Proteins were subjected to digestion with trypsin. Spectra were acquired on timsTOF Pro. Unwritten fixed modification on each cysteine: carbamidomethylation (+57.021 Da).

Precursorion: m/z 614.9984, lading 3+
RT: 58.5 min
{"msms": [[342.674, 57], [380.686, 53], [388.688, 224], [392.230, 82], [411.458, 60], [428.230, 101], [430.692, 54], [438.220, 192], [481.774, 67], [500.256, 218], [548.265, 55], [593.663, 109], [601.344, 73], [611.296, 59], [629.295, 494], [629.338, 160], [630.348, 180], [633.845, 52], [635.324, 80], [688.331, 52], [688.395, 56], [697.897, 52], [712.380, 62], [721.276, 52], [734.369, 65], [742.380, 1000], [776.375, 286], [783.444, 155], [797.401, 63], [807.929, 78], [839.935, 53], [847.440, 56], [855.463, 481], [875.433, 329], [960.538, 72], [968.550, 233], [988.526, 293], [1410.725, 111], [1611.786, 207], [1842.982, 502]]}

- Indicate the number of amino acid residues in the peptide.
  Residue count: 15.

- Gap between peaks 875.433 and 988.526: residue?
  The distance between the peaks is 113.093, which fits the residue mass of leucine or isoleucine (L/I), 113.084.

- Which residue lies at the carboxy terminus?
  Arginine (R)

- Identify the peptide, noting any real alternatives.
  * LDRPFM[Oxidation]VLILEHSTR: confident, 99%

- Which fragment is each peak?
  y4 at 500.256, y5 at 629.295, y6 at 742.380, y7 at 855.463, y7(2+) at 428.230, y8 at 968.550, y13(2+) at 807.929, b5 at 629.338, b6 at 776.375, b6(2+) at 388.688, b7 at 875.433, b7(2+) at 438.220, b8 at 988.526, y5-18 at 611.296, a5 at 601.344, a7 at 847.440, prec-64(3+) at 593.663, prec at 1842.982, RPFM[Oxidation] internal at 548.265